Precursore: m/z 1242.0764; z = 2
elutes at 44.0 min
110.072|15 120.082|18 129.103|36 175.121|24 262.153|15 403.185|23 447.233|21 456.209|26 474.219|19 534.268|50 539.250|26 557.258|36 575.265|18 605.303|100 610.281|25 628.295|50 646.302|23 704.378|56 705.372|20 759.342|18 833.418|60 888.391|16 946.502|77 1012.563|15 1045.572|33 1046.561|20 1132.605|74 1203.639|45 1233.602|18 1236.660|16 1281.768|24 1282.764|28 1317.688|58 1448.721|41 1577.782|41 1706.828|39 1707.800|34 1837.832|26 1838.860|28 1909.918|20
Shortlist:
  TTEAATAMEEMNASVLEVASNASR 99%
PTMs: none
Molecular formula: C99H167N29O41S2
Monoisotopic mass: 2482.1316 Da
Share of listed intensity explained: 74%
Cleavages seen: 19 of 23
Observed mass: 2482.138 Da
Residues whose order the peaks leave open: T1-A4, N21-A22
Peak annotations: 605.303: y6, 946.502: y9, 1132.605: y11, 833.418: y8, 1317.688: y13, 704.378: y7, 534.268: y5, 628.295: b7-18, 1203.639: y12, 1448.721: y14, 1577.782: y15, 1706.828: y16, 557.258: b6-18, 1045.572: y10, 1837.832: y17, 456.209: b5-18, 175.121: y1, 646.302: b7, 403.185: b4, 447.233: y4, 474.219: b5, 575.265: b6, 759.342: b8-18, 888.391: b9-18, 262.153: y2

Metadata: The study covers Nitratidesulfovibrio vulgaris str. Hildenborough and Methanococcus maripaludis S2. Experimental condition: material: whole cells; medium: CCMA medium, anaerobic, 37 °C; time: stationary phase. The digestion used trypsin. For these measurements the instrument was Orbitrap Exploris 480 and fragmentation was done by HCD.